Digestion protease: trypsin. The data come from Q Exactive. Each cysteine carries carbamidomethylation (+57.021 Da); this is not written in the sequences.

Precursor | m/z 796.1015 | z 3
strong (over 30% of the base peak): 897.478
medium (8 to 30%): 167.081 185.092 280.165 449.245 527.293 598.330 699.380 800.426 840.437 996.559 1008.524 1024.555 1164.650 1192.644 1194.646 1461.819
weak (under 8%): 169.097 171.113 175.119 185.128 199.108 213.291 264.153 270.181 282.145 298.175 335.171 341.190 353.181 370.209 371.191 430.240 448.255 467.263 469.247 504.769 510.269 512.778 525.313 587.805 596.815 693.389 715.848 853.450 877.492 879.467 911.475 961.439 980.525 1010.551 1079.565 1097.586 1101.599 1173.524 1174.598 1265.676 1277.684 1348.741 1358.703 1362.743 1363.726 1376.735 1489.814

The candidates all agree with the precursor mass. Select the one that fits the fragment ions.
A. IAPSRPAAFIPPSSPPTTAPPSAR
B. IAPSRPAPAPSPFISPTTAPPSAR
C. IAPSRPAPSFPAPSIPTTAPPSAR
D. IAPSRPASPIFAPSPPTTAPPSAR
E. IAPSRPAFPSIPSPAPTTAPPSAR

C: IAPSRPAPSFPAPSIPTTAPPSAR. b and y ion matches: 13 for A, 14 for B, 22 for C, 14 for D and 16 for E.

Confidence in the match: confident
Annotated peaks: 175.119 = y1, 430.240 = y4, 527.293 = y5, 264.153 = y5²⁺, 598.330 = y6, 699.380 = y7, 800.426 = y8, 897.478 = y9, 449.245 = y9²⁺, 1010.551 = y10, 1097.586 = y11, 1194.646 = y12, 1265.676 = y13, 1362.743 = y14, 185.128 = b2, 525.313 = b5, 877.492 = b9, 1024.555 = b10, 512.778 = b10²⁺, 1192.644 = b12, 1376.735 = b14, 1489.814 = b15, 510.269 = y5-NH3, 341.190 = y7-H2O²⁺, 879.467 = y9-H2O, 1358.703 = b14-H2O, 996.559 = a10, 1164.650 = a12, 1348.741 = a14, 1461.819 = a15, 167.081 = int PS-H2O, 169.097 = int AP, 171.113 = int PT-CO, 185.092 = int PS, 199.108 = int PT, 280.165 = int PSI-H2O, 282.145 = int PPS, 298.175 = int PSI, 353.181 = int PAPS, 371.191 = int PTTA